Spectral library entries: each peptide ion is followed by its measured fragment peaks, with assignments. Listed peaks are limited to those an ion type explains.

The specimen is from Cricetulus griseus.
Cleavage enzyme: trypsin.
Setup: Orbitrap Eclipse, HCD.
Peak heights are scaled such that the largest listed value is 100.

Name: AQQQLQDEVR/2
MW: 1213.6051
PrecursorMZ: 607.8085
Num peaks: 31
172.1073 5 a2
175.1187 33 y1
183.0759 42 b2-NH3
200.1025 63 b2
242.1492 3 int QL
257.1244 17 int QQ
274.1868 20 y2
311.1339 8 b3-NH3
328.1603 16 b3
370.2078 3 int QQL
380.1975 6 y6^2
403.2271 18 y3
439.1942 4 b4-NH3
456.2216 8 b4
499.2552 48 y8-H2O^2
500.2413 4 y4-H2O
508.2596 7 y8^2
518.2545 32 y4
563.2850 15 y9-H2O^2
569.3051 6 b5
628.3046 6 y5-H2O
629.2930 9 y5-NH3
646.3136 60 y5
759.3973 71 y6
869.4492 7 y7-H2O
870.4333 15 y7-NH3
887.4576 64 y7
997.5074 9 y8-H2O
998.4902 31 y8-NH3
1015.5135 100 y8
1126.5544 7 y9-NH3
Estimated confidence: 0.99

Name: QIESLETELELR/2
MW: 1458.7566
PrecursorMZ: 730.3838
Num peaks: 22
175.1182 25 y1
214.1548 63 a2
224.1395 14 b2-H2O
225.1238 16 b2-NH3
242.1494 26 b2
288.2036 23 y2
353.1793 10 b3-H2O
354.1654 17 b3-NH3
371.1904 7 b3
440.2091 10 b4-H2O
441.1982 10 b4-NH3
530.3317 13 y4
659.3698 18 y5
721.3770 100 p-H2O^2
760.4140 62 y6
871.4420 13 y7-H2O
889.4597 73 y7
1002.5378 23 y8
1071.5610 10 y9-H2O
1089.5760 50 y9
1200.6156 8 y10-H2O
1218.6201 89 y10
Estimated confidence: 0.99

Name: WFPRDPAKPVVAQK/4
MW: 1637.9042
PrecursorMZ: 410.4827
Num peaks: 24
159.0912 88 imm(W)
257.1601 11 y2-H2O
258.1443 15 y2-NH3
275.1712 11 y2
296.1972 10 int PVV
299.1719 8 int VAQ
306.1609 35 a2
321.2028 72 y6^2
343.1573 26 b5-NH3^2
346.2086 25 y3
367.2328 9 int PVVA
369.1866 27 int PRD
385.2540 12 y7^2
406.2238 30 p-NH3^4
406.4775 21 p-NH3^4+i
435.9264 24 y12^3
445.2767 67 y4
469.2966 23 y9^2
484.9468 26 y13^3
516.2546 50 int FPRD
544.3452 25 y5
641.3980 100 y6
665.3699 46 int PRDPAK
853.4000 8 b7-NH3
Estimated confidence: 0.99

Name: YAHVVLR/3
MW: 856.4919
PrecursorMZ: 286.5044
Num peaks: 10
110.0712 29 imm(H)
136.0754 100 imm(Y)
175.1192 11 y1
288.2032 17 y2
308.1706 5 int AHV
312.2017 31 y5^2
347.7202 42 y6^2
372.1658 6 b3
387.2705 21 y3
486.3392 51 y4
Estimated confidence: 0.99

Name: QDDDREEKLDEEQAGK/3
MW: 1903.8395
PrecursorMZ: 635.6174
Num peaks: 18
186.1251 4 y2-H2O
204.1355 11 y2
275.1713 7 y3
499.7140 8 b8-H2O^2
556.2543 7 b9-H2O^2
556.7465 6 b9-NH3^2
614.2643 5 b10-NH3^2
629.6161 51 p-H2O^3
629.9454 100 p-NH3^3
661.3134 7 y6
751.8121 4 b12^2
776.3385 21 y7
831.3948 9 y14^2
871.3102 11 b7-NH3
888.3328 5 b7
888.8983 10 y15^2
889.4069 19 y15^2+i
999.4045 6 b8-NH3
Estimated confidence: 0.99